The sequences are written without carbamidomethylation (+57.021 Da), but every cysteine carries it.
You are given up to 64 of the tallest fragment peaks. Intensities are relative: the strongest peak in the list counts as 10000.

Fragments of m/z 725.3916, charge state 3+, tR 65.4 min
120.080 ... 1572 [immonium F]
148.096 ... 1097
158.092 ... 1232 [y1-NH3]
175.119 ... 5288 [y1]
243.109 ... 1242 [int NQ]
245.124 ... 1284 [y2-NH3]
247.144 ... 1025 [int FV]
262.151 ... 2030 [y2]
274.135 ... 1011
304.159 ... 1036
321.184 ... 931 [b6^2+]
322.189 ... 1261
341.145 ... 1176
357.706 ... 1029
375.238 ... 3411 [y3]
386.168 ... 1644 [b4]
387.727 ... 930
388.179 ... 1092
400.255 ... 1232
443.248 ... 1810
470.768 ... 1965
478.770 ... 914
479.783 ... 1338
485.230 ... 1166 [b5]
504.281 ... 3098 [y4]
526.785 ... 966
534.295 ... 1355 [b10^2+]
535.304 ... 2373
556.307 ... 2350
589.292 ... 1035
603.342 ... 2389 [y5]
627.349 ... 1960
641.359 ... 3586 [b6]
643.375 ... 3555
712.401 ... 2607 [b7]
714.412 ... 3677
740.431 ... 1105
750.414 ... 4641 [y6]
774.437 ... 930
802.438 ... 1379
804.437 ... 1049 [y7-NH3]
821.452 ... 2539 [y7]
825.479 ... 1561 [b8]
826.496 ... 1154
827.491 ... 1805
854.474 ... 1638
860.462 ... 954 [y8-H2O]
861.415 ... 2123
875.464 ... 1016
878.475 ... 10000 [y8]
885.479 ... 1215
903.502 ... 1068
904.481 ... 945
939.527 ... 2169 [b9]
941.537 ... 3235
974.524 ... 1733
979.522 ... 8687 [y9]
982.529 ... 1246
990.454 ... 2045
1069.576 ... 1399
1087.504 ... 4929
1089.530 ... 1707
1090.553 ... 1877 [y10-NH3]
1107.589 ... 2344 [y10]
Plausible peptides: {"[Dimethyl]-GGENVK[Dimethyl]AINQQTGAFVEISR": 0.90}
Calculated monoisotopic mass: 2173.1491 Da | Mass error: +1.8 ppm | Explained intensity: 53% | Protein match: Far upstream element-binding protein 2 (Khsrp, Q3U0V1) | Observed mass: 2173.153 Da | Residues the ladder does not order: G1-N4

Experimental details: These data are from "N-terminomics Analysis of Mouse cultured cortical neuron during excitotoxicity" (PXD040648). The material is from Mus musculus. RIPA lysates, acetone precipitation, reduction/alkylation, light/heavy formaldehyde dimethylation, 1:1 mixing, trypsin digestion, polyglycerol-aldehyde negative selection of N-terminal peptides (TAILS), SDB-RPS desalting, fractionation, LC-MS/MS on LTQ-Orbitrap. Sample details: strain: C57BL/6; material: primary cortical neurons (embryonic, 7 days in vitro); medium: neurobasal medium with B27; extract: N-terminal peptide enrichment (TAILS); fraction: fraction 1. Protein digestion was performed with trypsin. Mass spectrometer: LTQ Orbitrap. Fragmentation method: HCD.